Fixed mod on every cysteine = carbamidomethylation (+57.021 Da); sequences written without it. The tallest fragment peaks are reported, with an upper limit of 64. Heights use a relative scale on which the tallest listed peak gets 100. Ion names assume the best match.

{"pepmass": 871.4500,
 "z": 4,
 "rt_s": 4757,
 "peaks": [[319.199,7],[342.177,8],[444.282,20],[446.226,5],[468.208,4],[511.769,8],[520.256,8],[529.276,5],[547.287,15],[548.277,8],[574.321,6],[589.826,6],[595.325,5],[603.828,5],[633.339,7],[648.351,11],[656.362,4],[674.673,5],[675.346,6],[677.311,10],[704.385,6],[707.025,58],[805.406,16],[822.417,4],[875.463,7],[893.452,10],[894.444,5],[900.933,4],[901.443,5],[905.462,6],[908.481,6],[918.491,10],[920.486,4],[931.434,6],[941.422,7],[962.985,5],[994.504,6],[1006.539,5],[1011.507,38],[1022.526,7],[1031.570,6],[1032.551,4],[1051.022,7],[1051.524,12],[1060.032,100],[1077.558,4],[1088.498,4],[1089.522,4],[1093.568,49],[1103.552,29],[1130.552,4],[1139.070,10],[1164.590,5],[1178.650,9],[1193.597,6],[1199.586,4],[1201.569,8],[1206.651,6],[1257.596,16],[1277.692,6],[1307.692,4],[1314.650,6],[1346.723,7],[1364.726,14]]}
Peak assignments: y3 = 319.199; y6 = 677.311; y7 = 805.406; y8 = 918.491; y9 = 1031.570; y10 = 1178.650; y10^2 = 589.826; y11 = 1307.692; y17^2 = 905.462; y18^2 = 962.985; y19^2 = 1011.507; y19^3 = 674.673; y20^2 = 1060.032; y20^3 = 707.025; y21^2 = 1103.552; y22^2 = 1139.070; b5 = 446.226; b6 = 574.321; b9 = 875.463; b10 = 1022.526; b10^2 = 511.769; b11 = 1093.568; b11^2 = 547.287; b12 = 1206.651; b12^2 = 603.828; b13 = 1277.692; b14 = 1364.726; y20-18^2 = 1051.022; y20-17^2 = 1051.524; y22-17^2 = 1130.552; b14-18 = 1346.723; internal-PPDAS = 468.208; internal-PGFFA = 520.256; internal-PGFFAI = 633.339
Peptide matches:
* VTSSAKPGFFAIASPPDASSGSLEFLIKENDATK (99%)
Formula: C156H244N38O52; Calculated monoisotopic mass: 3481.7617 Da; Intensity explained: 72%; Bonds covered: 18 of 33; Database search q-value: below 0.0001; Source protein: Oxidoreductase FAD/NAD(P)-binding domain-containing protein (Esi_0308_0003, D7FWK8); Position in protein: 115-148; Taxon: Ectocarpus siliculosus; Residues whose order the peaks leave open: V1-A5, P7-F9, A18-L23, E29-D31, A32-K34

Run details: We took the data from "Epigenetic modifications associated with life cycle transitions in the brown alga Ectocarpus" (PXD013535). Material from Ectocarpus siliculosus was analysed. Sample conditions: strain: Ec32; material: histones from isolated nuclei; extract: acid-extracted histones, SDS-PAGE gel band, protease digest. The digestion used trypsin. Mass spectrometer: Q Exactive HF-X. Fragmentation method: HCD.